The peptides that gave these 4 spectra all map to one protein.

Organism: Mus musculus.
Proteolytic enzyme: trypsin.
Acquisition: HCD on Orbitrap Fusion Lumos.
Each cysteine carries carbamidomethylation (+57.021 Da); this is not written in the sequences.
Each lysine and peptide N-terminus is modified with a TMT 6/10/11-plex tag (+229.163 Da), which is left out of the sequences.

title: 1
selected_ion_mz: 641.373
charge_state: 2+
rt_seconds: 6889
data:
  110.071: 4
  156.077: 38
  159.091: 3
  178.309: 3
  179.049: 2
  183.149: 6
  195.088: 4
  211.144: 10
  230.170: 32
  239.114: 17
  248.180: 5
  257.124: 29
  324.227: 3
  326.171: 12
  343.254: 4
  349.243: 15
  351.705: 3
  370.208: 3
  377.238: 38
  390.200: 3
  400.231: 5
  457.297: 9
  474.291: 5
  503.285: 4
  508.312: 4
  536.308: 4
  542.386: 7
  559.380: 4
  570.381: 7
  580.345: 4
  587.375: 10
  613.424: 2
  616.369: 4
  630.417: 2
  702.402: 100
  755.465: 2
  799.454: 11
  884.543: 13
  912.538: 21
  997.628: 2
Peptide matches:
* FPLDPLITH [0.99]
Peaks accounted for: 156.077 y1, 257.124 y2, 370.208 y3, 580.345 y5, 377.238 b1, 474.291 b2, 587.375 b3, 702.402 b4, 799.454 b5, 912.538 b6, 239.114 y2-H2O, 349.243 a1, 559.380 a3, 884.543 a6, 183.149 internal-PL-CO, 211.144 internal-PL, 324.227 internal-PLI, 326.171 internal-PLD, 536.308 internal-PLDPL, 110.071 H immonium, 230.170 intact tag

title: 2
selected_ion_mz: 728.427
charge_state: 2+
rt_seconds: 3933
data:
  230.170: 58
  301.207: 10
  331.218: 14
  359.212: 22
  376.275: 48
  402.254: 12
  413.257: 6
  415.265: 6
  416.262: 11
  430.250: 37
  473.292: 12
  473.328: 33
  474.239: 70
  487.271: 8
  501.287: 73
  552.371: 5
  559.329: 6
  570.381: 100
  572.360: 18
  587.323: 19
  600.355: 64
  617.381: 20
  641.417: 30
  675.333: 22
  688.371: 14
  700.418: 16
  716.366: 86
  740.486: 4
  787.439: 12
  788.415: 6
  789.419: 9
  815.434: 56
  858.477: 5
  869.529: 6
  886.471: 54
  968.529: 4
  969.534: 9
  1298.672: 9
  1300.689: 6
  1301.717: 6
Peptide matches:
* EDIEVAPPK [0.99]
Peaks accounted for: 376.275 y1, 473.328 y2, 570.381 y3, 641.417 y4, 740.486 y5, 869.529 y6, 359.212 b1, 474.239 b2, 587.323 b3, 716.366 b4, 815.434 b5, 886.471 b6, 552.371 y3-H2O, 331.218 a1, 559.329 a3, 688.371 a4, 787.439 a5, 858.477 a6, 230.170 intact tag

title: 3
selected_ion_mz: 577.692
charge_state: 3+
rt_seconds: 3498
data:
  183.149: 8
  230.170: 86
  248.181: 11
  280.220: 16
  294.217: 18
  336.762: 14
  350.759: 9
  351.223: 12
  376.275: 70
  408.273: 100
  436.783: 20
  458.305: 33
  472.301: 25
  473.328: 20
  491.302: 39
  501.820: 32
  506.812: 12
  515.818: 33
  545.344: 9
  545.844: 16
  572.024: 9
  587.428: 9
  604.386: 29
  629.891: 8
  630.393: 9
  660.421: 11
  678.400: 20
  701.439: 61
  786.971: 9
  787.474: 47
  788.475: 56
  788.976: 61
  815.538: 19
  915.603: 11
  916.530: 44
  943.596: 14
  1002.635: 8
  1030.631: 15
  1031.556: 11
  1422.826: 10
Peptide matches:
* KIDGASPLDK [0.99]
Peaks accounted for: 376.275 y1, 491.302 y2, 604.386 y3, 701.439 y4, 351.223 y4(2+), 788.475 y5, 916.530 y7, 1031.556 y8, 587.428 b1, 294.217 b1(2+), 350.759 b2(2+), 815.538 b3, 408.273 b3(2+), 436.783 b4(2+), 943.596 b5, 472.301 b5(2+), 1030.631 b6, 515.818 b6(2+), 678.400 b9(2+), 506.812 b6-H2O(2+), 915.603 a5, 1002.635 a6, 230.170 intact tag

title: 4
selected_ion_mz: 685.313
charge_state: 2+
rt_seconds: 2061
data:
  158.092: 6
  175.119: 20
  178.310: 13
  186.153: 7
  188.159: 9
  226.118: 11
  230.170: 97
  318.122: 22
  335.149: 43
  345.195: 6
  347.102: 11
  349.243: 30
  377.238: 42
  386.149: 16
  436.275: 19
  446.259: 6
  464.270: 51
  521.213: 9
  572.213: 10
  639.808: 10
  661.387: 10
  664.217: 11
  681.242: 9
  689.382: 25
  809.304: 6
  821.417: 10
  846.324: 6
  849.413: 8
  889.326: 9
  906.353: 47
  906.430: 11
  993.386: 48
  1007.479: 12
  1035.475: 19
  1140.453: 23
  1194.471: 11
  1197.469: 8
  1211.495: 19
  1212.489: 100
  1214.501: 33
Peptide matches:
* FSPQCGECR [0.99]
Peaks accounted for: 175.119 y1, 335.149 y2, 521.213 y4, 681.242 y5, 809.304 y6, 906.353 y7, 993.386 y8, 377.238 b1, 464.270 b2, 689.382 b4, 849.413 b5, 906.430 b6, 1035.475 b7, 158.092 y1-NH3, 318.122 y2-NH3, 664.217 y5-NH3, 889.326 y7-NH3, 446.259 b2-H2O, 349.243 a1, 436.275 a2, 661.387 a4, 821.417 a5, 1007.479 a7, 226.118 internal-PQ, 347.102 internal-CGE, 386.149 internal-PQC, 572.213 internal-PQCGE, 230.170 intact tag

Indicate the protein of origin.
Alcohol dehydrogenase 1 (Adh1, P00329).

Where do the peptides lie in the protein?
EDIEVAPPK (25-33), FSPQCGECR (94-102), KIDGASPLDK (160-169), FPLDPLITH (341-349).

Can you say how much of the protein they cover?
The peptides include 37 of the 375 residues of the protein (10%).